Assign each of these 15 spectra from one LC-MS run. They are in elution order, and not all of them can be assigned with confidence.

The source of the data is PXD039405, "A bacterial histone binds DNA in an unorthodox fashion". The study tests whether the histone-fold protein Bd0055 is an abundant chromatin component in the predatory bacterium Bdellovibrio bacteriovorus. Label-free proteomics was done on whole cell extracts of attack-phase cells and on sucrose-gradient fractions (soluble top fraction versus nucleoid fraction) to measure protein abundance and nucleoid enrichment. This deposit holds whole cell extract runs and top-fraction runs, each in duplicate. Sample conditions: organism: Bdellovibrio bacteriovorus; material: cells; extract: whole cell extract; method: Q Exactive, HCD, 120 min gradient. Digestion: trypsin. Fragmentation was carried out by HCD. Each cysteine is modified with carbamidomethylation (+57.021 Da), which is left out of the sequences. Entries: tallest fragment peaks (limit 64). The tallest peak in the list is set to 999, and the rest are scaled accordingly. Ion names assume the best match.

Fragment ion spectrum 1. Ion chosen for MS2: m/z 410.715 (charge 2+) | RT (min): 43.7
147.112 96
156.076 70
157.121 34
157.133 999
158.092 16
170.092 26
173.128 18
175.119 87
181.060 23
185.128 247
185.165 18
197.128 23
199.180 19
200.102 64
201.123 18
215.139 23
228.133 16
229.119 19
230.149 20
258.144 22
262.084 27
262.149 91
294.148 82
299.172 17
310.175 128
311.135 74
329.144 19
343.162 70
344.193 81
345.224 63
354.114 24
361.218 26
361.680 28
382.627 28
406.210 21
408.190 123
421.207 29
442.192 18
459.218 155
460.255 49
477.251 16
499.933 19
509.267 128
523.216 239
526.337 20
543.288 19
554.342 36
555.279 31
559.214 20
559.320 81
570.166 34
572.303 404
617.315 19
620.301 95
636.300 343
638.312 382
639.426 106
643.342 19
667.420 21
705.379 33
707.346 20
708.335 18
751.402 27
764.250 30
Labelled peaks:
| m/z | ion |
|---|---|
| 147.112 | y1+ |
| 157.133 | a2+ |
| 185.128 | b2+ |
| 201.123 | int. ID-CO |
| 229.119 | int. ID |
| 230.149 | y2-CH4SO+ |
| 262.084 | int. NM(ox) |
| 294.148 | y2+ |
| 343.162 | int. IDN |
| 344.193 | y3-CH4SO+ |
| 408.190 | y3+ |
| 459.218 | y4-CH4SO+ |
| 509.267 | b5-H2O+ |
| 523.216 | y4+ |
| 572.303 | y5-CH4SO+ |
| 636.300 | y5+ |
Sequences that fit: {"ALIDNM(ox)K": "near certain"}

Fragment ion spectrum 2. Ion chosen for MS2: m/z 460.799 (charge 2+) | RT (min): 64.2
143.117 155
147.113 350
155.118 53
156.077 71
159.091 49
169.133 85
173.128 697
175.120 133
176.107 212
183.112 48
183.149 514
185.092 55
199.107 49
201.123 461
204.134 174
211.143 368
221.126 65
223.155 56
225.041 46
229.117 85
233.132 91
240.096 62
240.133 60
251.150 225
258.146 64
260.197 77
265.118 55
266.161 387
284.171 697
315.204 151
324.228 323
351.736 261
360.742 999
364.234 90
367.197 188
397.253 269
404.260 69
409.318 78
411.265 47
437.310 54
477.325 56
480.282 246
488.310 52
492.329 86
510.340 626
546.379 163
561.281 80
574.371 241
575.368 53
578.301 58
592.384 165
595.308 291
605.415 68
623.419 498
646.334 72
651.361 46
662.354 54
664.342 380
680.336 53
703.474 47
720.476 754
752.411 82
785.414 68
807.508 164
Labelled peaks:
| m/z | ion |
|---|---|
| 147.113 | y1+ |
| 173.128 | a2+ |
| 183.112 | b2-H2O+ |
| 183.149 | int. PL-CO |
| 185.092 | int. SP |
| 201.123 | b2+ |
| 211.143 | int. PL |
| 223.155 | int. IH-CO |
| 251.150 | int. IH |
| 266.161 | y2-H2O+ |
| 284.171 | y2+ |
| 324.228 | int. PLL |
| 360.742 | y6++ |
| 364.234 | int. LIH |
| 397.253 | y3+ |
| 404.260 | y7++ |
| 437.310 | int. PLLI |
| 492.329 | y4-H2O+ |
| 510.340 | y4+ |
| 574.371 | int. PLLIH |
| 623.419 | y5+ |
| 720.476 | y6+ |
| 807.508 | y7+ |
Sequences that fit: {"LSPLLIHK": "toss-up", "ISPLLIHK": "toss-up"}
I/L variants: identical fragment masses.

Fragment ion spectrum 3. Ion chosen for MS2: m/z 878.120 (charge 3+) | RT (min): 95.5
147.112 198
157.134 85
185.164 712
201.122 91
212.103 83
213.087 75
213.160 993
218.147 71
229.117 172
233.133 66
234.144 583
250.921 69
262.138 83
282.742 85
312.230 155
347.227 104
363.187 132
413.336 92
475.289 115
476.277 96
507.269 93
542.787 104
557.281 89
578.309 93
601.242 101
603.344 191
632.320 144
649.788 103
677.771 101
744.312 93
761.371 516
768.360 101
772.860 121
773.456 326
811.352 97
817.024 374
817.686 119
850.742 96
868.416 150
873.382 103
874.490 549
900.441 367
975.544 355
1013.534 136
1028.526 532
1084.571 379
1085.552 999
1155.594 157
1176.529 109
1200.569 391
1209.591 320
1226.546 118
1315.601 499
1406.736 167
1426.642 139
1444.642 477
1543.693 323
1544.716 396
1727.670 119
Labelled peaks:
| m/z | ion |
|---|---|
| 147.112 | y1+ |
| 234.144 | y2+ |
| 347.227 | y3+ |
| 475.289 | y4+ |
| 507.269 | b9++ |
| 542.787 | b10++ |
| 578.309 | b11++ |
| 603.344 | y5+ |
| 773.456 | y7+ |
| 874.490 | y8+ |
| 900.441 | b8+ |
| 975.544 | y9+ |
| 1013.534 | b9+ |
| 1084.571 | b10+ |
| 1155.594 | b11+ |
| 1209.591 | b12-NH3+ |
| 1406.736 | y13+ |
Sequences that fit: {"KVSDLNNEIAAASSEQTTGIQQISK": "near certain"}

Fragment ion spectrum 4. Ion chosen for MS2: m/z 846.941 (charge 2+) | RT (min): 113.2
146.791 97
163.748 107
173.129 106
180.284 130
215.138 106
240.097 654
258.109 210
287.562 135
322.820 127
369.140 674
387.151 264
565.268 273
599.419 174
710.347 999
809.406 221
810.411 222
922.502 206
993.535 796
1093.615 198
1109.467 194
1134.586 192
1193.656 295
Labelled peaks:
| m/z | ion |
|---|---|
| 215.138 | int. LT |
| 240.097 | b2-H2O+ |
| 258.109 | b2+ |
| 369.140 | b3-H2O+ |
| 387.151 | b3+ |
| 710.347 | y7+ |
| 809.406 | y8+ |
| 810.411 | y8+ 13C |
| 922.502 | y9+ |
| 993.535 | y10+ |
| 1193.656 | y12+ |
Sequences that fit: {"EQELTVALVGYTNAGK": "very likely"}

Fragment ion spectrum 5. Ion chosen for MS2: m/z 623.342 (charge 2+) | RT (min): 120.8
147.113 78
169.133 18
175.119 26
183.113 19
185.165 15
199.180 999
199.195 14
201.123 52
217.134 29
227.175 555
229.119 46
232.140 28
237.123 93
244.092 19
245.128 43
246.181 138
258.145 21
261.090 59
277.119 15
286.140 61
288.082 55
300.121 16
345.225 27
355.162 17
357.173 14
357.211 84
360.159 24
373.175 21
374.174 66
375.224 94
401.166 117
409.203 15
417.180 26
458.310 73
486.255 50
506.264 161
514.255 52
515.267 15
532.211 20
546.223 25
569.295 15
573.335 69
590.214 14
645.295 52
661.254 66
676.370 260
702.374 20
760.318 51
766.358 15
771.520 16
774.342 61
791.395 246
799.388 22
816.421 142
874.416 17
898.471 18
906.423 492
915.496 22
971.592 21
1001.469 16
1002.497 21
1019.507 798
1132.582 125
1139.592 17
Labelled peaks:
| m/z | ion |
|---|---|
| 147.113 | y1+ |
| 199.180 | a2+ |
| 201.123 | int. LD-CO |
| 227.175 | b2+ |
| 229.119 | int. LD |
| 246.181 | y2+ |
| 261.090 | int. ME |
| 286.140 | int. DGL |
| 288.082 | int. DDG |
| 357.211 | y3-H2O+ |
| 360.159 | int. MEV |
| 374.174 | int. LME |
| 375.224 | y3+ |
| 401.166 | int. LDDG |
| 417.180 | int. DGLM |
| 506.264 | y4+ |
| 676.370 | y6+ |
| 791.395 | y7+ |
| 906.423 | y8+ |
| 1019.507 | y9+ |
| 1132.582 | y10+ |
Sequences that fit: {"ILLDDGLMEVK": "near certain"}

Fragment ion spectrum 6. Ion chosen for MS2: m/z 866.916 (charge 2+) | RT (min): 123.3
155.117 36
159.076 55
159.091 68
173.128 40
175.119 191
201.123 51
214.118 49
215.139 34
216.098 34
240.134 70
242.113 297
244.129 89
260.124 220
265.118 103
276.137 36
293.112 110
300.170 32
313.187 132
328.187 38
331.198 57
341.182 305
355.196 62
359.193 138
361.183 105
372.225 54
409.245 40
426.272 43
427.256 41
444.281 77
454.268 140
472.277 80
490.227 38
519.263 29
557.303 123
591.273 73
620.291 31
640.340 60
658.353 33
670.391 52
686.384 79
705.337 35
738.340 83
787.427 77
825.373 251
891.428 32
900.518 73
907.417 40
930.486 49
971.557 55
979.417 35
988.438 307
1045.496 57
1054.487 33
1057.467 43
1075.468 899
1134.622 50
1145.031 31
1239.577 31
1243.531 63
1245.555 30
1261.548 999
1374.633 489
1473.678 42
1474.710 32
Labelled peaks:
| m/z | ion |
|---|---|
| 159.076 | b2+ |
| 159.091 | immonium W |
| 173.128 | int. TV-CO |
| 175.119 | y1+ |
| 201.123 | int. TV |
| 242.113 | b3-H2O+ |
| 260.124 | b3+ |
| 300.170 | int. LW |
| 331.198 | a4+ |
| 341.182 | b4-H2O+ |
| 359.193 | b4+ |
| 361.183 | y3+ |
| 444.281 | a5+ |
| 454.268 | b5-H2O+ |
| 472.277 | b5+ |
| 490.227 | y4+ |
| 591.273 | y5+ |
| 640.340 | b6-H2O+ |
| 658.353 | b6+ |
| 738.340 | y6+ |
| 825.373 | y7+ |
| 988.438 | y8+ |
| 1057.467 | y9-H2O+ |
| 1075.468 | y9+ |
| 1243.531 | y10-H2O+ |
| 1261.548 | y10+ |
| 1374.633 | y11+ |
Sequences that fit: {"TGTVLWSYSFTEADR": "near certain"}
Another precursor seems to contribute: NHDTGVSPVFAGGVEYAITPEIATR (3+, m/z 867.77): y6+ 686.384, y7+ 787.427, y8+ 900.518, y9+ 971.557, y10+ 1134.622, b13+ 1239.577

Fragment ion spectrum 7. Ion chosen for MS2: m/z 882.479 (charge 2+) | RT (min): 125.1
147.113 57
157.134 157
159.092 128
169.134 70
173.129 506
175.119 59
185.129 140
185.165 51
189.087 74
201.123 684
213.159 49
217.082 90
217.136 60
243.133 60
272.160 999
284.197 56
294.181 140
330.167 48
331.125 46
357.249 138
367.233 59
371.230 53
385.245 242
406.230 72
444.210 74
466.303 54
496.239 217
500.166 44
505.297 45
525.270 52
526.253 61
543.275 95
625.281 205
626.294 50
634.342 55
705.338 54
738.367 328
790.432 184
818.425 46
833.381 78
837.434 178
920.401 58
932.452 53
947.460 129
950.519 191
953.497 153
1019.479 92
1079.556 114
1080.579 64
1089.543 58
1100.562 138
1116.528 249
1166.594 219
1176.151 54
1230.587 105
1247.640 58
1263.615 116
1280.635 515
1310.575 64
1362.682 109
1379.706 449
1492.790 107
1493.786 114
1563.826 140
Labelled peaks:
| m/z | ion |
|---|---|
| 147.113 | y1+ |
| 157.134 | int. AI-CO |
| 173.129 | a2+ |
| 185.129 | int. AI |
| 185.165 | int. IV-CO |
| 189.087 | int. SE-CO |
| 201.123 | b2+ |
| 213.159 | int. IV |
| 217.082 | int. SE |
| 243.133 | int. EL |
| 272.160 | b3+ |
| 284.197 | int. VAI |
| 294.181 | y2+ |
| 330.167 | int. SEL |
| 331.125 | int. NSE |
| 357.249 | a4+ |
| 367.233 | b4-H2O+ |
| 385.245 | b4+ |
| 444.210 | int. NSEL |
| 466.303 | b5-H2O+ |
| 496.239 | y4+ |
| 625.281 | y5+ |
| 738.367 | y6+ |
| 837.434 | y7+ |
| 950.519 | y8+ |
| 1079.556 | y9+ |
| 1166.594 | y10+ |
| 1263.615 | y11-NH3+ |
| 1280.635 | y11+ |
| 1362.682 | y12-NH3+ |
| 1379.706 | y12+ |
| 1492.790 | y13+ |
| 1493.786 | y13+ 13C |
| 1563.826 | y14+ |
Sequences that fit: {"TVAIVNSELVLESDFK": "near certain"}

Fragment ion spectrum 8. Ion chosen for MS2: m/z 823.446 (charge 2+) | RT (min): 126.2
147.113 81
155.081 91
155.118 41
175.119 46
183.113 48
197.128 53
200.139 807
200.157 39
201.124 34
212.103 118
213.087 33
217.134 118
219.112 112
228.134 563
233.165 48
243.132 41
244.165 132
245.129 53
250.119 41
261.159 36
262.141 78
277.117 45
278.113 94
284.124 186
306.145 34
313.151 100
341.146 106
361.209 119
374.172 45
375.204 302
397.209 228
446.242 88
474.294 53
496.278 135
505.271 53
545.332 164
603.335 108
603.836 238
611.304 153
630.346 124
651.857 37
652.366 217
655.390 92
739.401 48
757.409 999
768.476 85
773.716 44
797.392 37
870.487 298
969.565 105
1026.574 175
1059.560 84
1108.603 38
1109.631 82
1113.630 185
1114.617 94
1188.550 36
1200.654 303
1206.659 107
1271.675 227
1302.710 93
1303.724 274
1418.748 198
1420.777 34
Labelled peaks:
| m/z | ion |
|---|---|
| 147.113 | y1+ |
| 200.139 | a2+ |
| 213.087 | int. PD |
| 219.112 | int. FA |
| 228.134 | b2+ |
| 233.165 | int. IF-CO |
| 261.159 | int. IF |
| 262.141 | y2+ |
| 284.124 | int. PDA |
| 306.145 | int. FAS |
| 361.209 | y3+ |
| 375.204 | b3+ |
| 397.209 | int. IPDA |
| 446.242 | b4+ |
| 474.294 | y4+ |
| 496.278 | int. PDALV |
| 545.332 | y5+ |
| 611.304 | int. PDALVD |
| 739.401 | y7-H2O+ |
| 757.409 | y7+ |
| 870.487 | y8+ |
| 969.565 | y9+ |
| 1026.574 | y10+ |
| 1113.630 | y11+ |
| 1200.654 | y12+ |
| 1271.675 | y13+ |
| 1418.748 | y14+ |
Sequences that fit: {"NIFASSGVIPDALVDK": "near certain"}

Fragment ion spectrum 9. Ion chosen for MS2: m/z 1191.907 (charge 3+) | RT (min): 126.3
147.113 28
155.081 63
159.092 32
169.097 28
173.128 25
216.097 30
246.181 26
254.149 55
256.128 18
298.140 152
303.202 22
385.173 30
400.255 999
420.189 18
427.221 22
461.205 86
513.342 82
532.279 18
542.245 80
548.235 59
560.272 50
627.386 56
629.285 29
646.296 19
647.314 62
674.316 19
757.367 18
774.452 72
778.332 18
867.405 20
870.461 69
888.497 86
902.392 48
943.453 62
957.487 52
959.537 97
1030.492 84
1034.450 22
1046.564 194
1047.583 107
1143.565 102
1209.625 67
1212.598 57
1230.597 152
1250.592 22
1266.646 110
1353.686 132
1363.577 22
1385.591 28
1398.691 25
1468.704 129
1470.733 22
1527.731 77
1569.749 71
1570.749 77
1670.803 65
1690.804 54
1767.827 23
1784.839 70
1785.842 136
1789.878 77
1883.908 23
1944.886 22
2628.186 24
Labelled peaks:
| m/z | ion |
|---|---|
| 147.113 | y1+ |
| 155.081 | int. PG |
| 159.092 | immonium W |
| 169.097 | int. PA |
| 173.128 | a2+ |
| 216.097 | int. NT |
| 246.181 | y2+ |
| 254.149 | int. PGV |
| 256.128 | int. SPA |
| 298.140 | int. PAE |
| 303.202 | y3+ |
| 385.173 | int. SPAE |
| 400.255 | y4+ |
| 420.189 | int. SANF |
| 427.221 | b8-NH3++ |
| 461.205 | int. PAEY |
| 513.342 | y5+ |
| 542.245 | int. PESID |
| 560.272 | int. PAEYV |
| 627.386 | y6+ |
| 674.316 | int. PAEYVN |
| 774.452 | y7+ |
| 870.461 | b8+ |
| 888.497 | y8+ |
| 943.453 | b17-H2O++ |
| 957.487 | b9+ |
| 959.537 | y9+ |
| 1046.564 | y10+ |
| 1143.565 | b10+ |
| 1209.625 | y11+ |
| 1212.598 | b11-H2O+ |
| 1230.597 | b11+ |
| 1266.646 | y12+ |
| 1353.686 | y13+ |
| 1398.691 | b13+ |
| 1468.704 | y14+ |
| 1527.731 | b14+ |
| 1569.749 | y15+ |
| 1570.749 | y15+ 13C |
| 1670.803 | y16+ |
| 1690.804 | b15+ |
| 1767.827 | y17-NH3+ |
| 1784.839 | y17+ |
| 1785.842 | y17+ 13C |
| 1789.878 | b16+ |
| 1883.908 | y18+ |
Sequences that fit: {"SLKPESIDSWSPAEYVNTTDSGYSANFNIPGVK": "near certain"}

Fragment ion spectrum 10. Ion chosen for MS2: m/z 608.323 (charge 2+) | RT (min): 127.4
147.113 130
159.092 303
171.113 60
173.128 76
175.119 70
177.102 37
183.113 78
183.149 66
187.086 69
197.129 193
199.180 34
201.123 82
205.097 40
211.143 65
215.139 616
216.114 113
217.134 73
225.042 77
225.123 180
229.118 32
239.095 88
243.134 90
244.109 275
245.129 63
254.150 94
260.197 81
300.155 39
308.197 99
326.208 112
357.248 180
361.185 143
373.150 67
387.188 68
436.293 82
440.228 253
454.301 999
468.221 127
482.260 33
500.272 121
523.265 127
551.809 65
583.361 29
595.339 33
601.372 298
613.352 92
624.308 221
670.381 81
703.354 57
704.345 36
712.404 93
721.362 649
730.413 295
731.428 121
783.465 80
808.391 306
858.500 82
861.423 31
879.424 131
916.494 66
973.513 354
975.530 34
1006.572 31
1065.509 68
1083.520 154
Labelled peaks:
| m/z | ion |
|---|---|
| 147.113 | y1+ |
| 159.092 | immonium W |
| 171.113 | int. LG |
| 183.149 | int. PL-CO |
| 211.143 | int. PL |
| 215.139 | a2+ |
| 216.114 | int. GW-CO |
| 217.134 | int. FP-CO |
| 225.123 | b2-H2O+ |
| 243.134 | b2+ |
| 244.109 | int. GW |
| 245.129 | int. FP |
| 260.197 | y2+ |
| 300.155 | b3+ |
| 308.197 | int. PPL |
| 357.248 | y3+ |
| 373.150 | int. GWE |
| 436.293 | y4-H2O+ |
| 454.301 | y4+ |
| 468.221 | b4-H2O+ |
| 601.372 | y5+ |
| 712.404 | y6-H2O+ |
| 730.413 | y6+ |
| 916.494 | y7+ |
| 973.513 | y8+ |
Sequences that fit: {"ELGWEFPPLK": "near certain"}

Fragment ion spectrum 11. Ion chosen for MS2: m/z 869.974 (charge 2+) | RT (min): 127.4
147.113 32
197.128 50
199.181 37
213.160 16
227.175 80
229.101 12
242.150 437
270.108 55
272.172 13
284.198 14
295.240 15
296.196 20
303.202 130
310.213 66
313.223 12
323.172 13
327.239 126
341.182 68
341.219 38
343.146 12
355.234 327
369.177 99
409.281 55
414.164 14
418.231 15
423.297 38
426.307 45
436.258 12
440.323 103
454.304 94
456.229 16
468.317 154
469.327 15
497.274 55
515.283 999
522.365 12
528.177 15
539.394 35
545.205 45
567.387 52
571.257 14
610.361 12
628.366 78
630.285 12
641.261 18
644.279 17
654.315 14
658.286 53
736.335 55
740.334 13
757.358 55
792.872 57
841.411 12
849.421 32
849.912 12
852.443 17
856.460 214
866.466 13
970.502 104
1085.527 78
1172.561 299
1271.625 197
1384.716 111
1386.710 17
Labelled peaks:
| m/z | ion |
|---|---|
| 147.113 | y1+ |
| 199.181 | int. LL-CO |
| 213.160 | int. LV |
| 227.175 | int. LL |
| 229.101 | int. PM |
| 242.150 | b3+ |
| 270.108 | int. PDG |
| 303.202 | y3+ |
| 327.239 | a4+ |
| 355.234 | b4+ |
| 369.177 | int. PDGV |
| 414.164 | int. SDNP |
| 418.231 | y4+ |
| 440.323 | a5+ |
| 456.229 | int. NPMI |
| 468.317 | b5+ |
| 497.274 | y5-H2O+ |
| 515.283 | y5+ |
| 539.394 | a6+ |
| 567.387 | b6+ |
| 610.361 | y6-H2O+ |
| 628.366 | y6+ |
| 856.460 | y8+ |
| 866.466 | b9-NH3+ |
| 970.502 | y9+ |
| 1085.527 | y10+ |
| 1172.561 | y11+ |
| 1271.625 | y12+ |
| 1384.716 | y13+ |
Sequences that fit: {"GALLLVSDNPMIPDGVK": "near certain"}

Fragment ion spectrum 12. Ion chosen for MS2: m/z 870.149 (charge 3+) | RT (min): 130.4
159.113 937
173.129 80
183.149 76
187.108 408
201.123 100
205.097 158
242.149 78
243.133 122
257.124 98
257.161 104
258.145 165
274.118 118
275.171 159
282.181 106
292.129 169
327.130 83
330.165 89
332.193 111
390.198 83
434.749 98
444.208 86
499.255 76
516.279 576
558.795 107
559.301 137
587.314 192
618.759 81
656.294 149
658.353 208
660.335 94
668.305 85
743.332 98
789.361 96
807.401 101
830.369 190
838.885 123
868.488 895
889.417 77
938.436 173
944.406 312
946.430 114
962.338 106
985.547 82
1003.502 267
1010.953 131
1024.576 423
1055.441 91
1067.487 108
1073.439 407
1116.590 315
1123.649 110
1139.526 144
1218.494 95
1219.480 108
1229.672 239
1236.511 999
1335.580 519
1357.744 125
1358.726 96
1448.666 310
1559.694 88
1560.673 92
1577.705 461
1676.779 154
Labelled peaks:
| m/z | ion |
|---|---|
| 282.181 | int. PLA |
| 332.193 | y3+ |
| 434.749 | y9++ |
| 499.255 | y5-NH3+ |
| 516.279 | y5+ |
| 558.795 | b10++ |
| 559.301 | int. PNHPL |
| 587.314 | y6+ |
| 658.353 | y7+ |
| 868.488 | y9+ |
| 1003.502 | b9+ |
| 1024.576 | y11+ |
| 1116.590 | b10+ |
| 1123.649 | y12+ |
| 1229.672 | b11+ |
| 1357.744 | b12+ |
Sequences that fit: {"MPNHPLALELLQQVGVPLAAPSANK": "very likely"}
Another precursor seems to contribute: SVFGSLENTVELVYENSSHEDQK (3+, m/z 871.08): b2+ 187.108, y2+ 275.171, y3+ 390.198, y6+ 743.332, y7+ 830.369, y8+ 944.406, y10+ 1236.511, y11+ 1335.580, y12+ 1448.666, y13+ 1577.705, y14+ 1676.779

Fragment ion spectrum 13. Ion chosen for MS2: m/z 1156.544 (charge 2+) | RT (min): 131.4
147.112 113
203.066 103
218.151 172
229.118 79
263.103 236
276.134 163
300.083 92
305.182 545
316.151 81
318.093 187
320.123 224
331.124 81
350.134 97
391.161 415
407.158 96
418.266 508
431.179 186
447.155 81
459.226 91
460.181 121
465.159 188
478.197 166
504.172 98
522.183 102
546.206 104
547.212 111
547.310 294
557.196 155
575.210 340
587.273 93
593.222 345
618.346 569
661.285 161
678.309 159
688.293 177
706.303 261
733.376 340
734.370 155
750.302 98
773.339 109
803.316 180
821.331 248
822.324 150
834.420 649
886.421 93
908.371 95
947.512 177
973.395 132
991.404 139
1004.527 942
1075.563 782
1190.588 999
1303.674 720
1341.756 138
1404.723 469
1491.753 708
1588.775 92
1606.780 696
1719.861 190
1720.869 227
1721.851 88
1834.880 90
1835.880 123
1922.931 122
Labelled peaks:
| m/z | ion |
|---|---|
| 147.112 | y1+ |
| 203.066 | int. DS |
| 218.151 | y2+ |
| 229.118 | int. DL |
| 263.103 | int. FD |
| 276.134 | b3+ |
| 300.083 | int. DSD-H2O |
| 305.182 | y3+ |
| 316.151 | int. SDL |
| 318.093 | int. DSD |
| 320.123 | int. GFD |
| 350.134 | int. FDS |
| 391.161 | b4+ |
| 407.158 | int. GFDS |
| 418.266 | y4+ |
| 431.179 | int. DSDL |
| 460.181 | b5-H2O+ |
| 465.159 | int. FDSD |
| 478.197 | b5+ |
| 547.310 | y5+ |
| 575.210 | b6-H2O+ |
| 593.222 | b6+ |
| 618.346 | y6+ |
| 678.309 | a7+ |
| 688.293 | b7-H2O+ |
| 706.303 | b7+ |
| 733.376 | y7+ |
| 803.316 | b8-H2O+ |
| 821.331 | b8+ |
| 834.420 | y8+ |
| 908.371 | b9+ |
| 947.512 | y9+ |
| 991.404 | b10-H2O+ |
| 1004.527 | y10+ |
| 1075.563 | y11+ |
| 1190.588 | y12+ |
| 1303.674 | y13+ |
| 1404.723 | y14+ |
| 1491.753 | y15+ |
| 1588.775 | y16-H2O+ |
| 1606.780 | y16+ |
| 1719.861 | y17+ |
| 1720.869 | y17+ 13C |
| 1834.880 | y18+ |
| 1835.880 | y18+ 13C |
Sequences that fit: {"AGFDSDLDSTLDAGLTDAELSAK": "near certain"}

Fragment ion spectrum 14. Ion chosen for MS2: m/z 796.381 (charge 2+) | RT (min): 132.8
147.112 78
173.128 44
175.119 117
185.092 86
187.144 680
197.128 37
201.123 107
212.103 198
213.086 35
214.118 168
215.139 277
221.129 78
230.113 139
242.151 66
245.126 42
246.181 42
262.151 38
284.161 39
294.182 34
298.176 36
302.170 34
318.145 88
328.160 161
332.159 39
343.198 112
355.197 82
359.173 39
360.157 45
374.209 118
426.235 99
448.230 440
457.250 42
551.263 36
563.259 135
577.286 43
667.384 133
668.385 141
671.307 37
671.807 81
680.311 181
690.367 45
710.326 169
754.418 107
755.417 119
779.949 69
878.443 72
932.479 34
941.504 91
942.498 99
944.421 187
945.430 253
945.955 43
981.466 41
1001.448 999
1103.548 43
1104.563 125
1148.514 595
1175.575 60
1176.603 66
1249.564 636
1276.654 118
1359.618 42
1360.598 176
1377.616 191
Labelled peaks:
| m/z | ion |
|---|---|
| 175.119 | y1+ |
| 187.144 | a2+ |
| 197.128 | b2-H2O+ |
| 212.103 | int. QT-H2O |
| 215.139 | b2+ |
| 230.113 | int. QT |
| 242.151 | int. LQ |
| 245.126 | y2-NH3+ |
| 262.151 | y2+ |
| 343.198 | b3+ |
| 426.235 | b4-H2O+ |
| 448.230 | y3+ |
| 563.259 | y4+ |
| 680.311 | y11-H2O++ |
| 710.326 | y5+ |
| 944.421 | y7+ |
| 1001.448 | y8+ |
| 1148.514 | y9+ |
| 1249.564 | y10+ |
| 1359.618 | y11-H2O+ |
| 1360.598 | y11-NH3+ |
| 1377.616 | y11+ |
Sequences that fit: {"TLQTFGFSFDWSR": "near certain"}

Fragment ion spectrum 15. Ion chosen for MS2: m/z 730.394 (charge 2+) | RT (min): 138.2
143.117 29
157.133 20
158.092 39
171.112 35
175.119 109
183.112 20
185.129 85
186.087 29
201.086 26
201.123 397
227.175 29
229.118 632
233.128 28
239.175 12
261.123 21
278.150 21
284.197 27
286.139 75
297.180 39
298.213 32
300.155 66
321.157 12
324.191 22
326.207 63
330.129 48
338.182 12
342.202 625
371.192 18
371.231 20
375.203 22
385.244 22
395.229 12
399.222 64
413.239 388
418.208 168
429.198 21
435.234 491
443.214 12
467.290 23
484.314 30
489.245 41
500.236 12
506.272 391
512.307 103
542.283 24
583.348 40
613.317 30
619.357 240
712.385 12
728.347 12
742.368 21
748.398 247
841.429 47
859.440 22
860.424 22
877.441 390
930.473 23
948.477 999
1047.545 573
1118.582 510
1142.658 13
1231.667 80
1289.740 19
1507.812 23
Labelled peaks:
| m/z | ion |
|---|---|
| 143.117 | int. AV-CO |
| 157.133 | int. LA-CO |
| 158.092 | y1-NH3+ |
| 171.112 | int. AV |
| 175.119 | y1+ |
| 185.129 | int. LA |
| 201.086 | int. AE |
| 201.123 | a2+ |
| 227.175 | int. LL |
| 229.118 | b2+ |
| 233.128 | int. PY-CO |
| 261.123 | int. PY |
| 284.197 | int. LAV |
| 298.213 | int. LLA |
| 300.155 | int. VAE |
| 321.157 | y2-NH3+ |
| 324.191 | b3-H2O+ |
| 330.129 | int. AEE |
| 338.182 | y2+ |
| 342.202 | b3+ |
| 371.192 | int. AVAE |
| 385.244 | a4+ |
| 395.229 | b4-H2O+ |
| 413.239 | b4+ |
| 418.208 | y3-NH3+ |
| 429.198 | int. VAEE |
| 435.234 | y3+ |
| 443.214 | int. AEEL |
| 484.314 | a5+ |
| 489.245 | y4-NH3+ |
| 506.272 | y4+ |
| 512.307 | b5+ |
| 583.348 | b6+ |
| 619.357 | y5+ |
| 712.385 | b7+ |
| 748.398 | y6+ |
| 841.429 | b8+ |
| 877.441 | y7+ |
| 930.473 | y8-H2O+ |
| 948.477 | y8+ |
| 1047.545 | y9+ |
| 1118.582 | y10+ |
| 1231.667 | y11+ |
Sequences that fit: {"DLLAVAEELAPYR": "near certain"}